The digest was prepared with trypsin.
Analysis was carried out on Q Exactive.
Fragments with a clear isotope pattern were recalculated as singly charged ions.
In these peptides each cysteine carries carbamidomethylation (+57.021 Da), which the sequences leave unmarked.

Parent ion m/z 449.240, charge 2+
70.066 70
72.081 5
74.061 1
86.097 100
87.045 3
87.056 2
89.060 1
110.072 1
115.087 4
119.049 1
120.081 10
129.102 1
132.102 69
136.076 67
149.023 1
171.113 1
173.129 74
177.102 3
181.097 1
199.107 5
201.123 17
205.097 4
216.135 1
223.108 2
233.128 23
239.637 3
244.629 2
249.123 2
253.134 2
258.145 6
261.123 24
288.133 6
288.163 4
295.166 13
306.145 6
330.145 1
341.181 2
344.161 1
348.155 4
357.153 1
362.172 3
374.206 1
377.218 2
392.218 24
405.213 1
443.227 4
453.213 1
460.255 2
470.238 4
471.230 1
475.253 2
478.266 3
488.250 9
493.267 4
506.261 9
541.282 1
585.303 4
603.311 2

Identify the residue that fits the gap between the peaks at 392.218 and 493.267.
Spacing 101.049 -> threonine (T), residue mass 101.048.

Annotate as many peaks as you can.
ion	m/z
y1 +L	132.10
y2 +Y	295.17
y3 +P	392.22
y4 +T	493.27
b2 +SL	201.12
b3 +G	258.15
b4 +F	405.21
b5 +T	506.26
b6 +P	603.31
y3-18	374.21
y4-18	475.25
b5-18	488.25
b6-18	585.30
a2	173.13
a4	377.22
a5	478.27
LG internal	171.11
GF-28 internal	177.10
TP-18 internal	181.10
TP internal	199.11
GF internal	205.10
PY-28 internal	233.13
FT internal	249.12
PY internal	261.12
GFT-18 internal	288.13
GFT internal	306.15
TPY-18 internal	344.16
TPY internal	362.17
imm P	70.07
imm T	74.06
imm L/I	86.10
imm F	120.08
imm Y	136.08

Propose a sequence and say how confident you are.
1. SLGFTPYL [secure]

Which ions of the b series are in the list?
b2, b3, b4, b5 and b6.

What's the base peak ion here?
Ion imm L/I is the peak at m/z 86.097: the immonium ion of leucine or isoleucine.